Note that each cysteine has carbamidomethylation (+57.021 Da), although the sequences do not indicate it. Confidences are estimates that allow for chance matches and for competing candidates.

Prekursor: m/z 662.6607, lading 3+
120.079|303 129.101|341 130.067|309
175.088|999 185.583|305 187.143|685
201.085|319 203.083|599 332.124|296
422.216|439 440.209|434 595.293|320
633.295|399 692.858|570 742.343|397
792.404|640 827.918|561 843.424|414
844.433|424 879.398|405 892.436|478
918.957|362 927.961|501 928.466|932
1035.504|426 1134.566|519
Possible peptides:
1. MAEAAQHLVGVHDFSAFR, 0.99
PTMs: none; Chemical formula: C88H132N26O25S; Error: +1.3 ppm; Bonds covered: 9 of 17; Measured neutral mass: 1984.960 Da
Fragment ions:
mz,ion
120.08,imm F
175.09,a2
201.09,int. AE
203.08,b2
332.12,b3
440.21,y7++
595.29,y16+++
692.86,y12++
742.34,y6
792.40,y14++
827.92,y15++
879.40,y7
892.44,y16++
918.96,y17-H2O++
927.96,y17++
928.47,y17++ isotope
1035.50,y9
1134.57,y10

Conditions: Protease used: trypsin. Fragmentation: HCD; instrument: Orbitrap Exploris 480.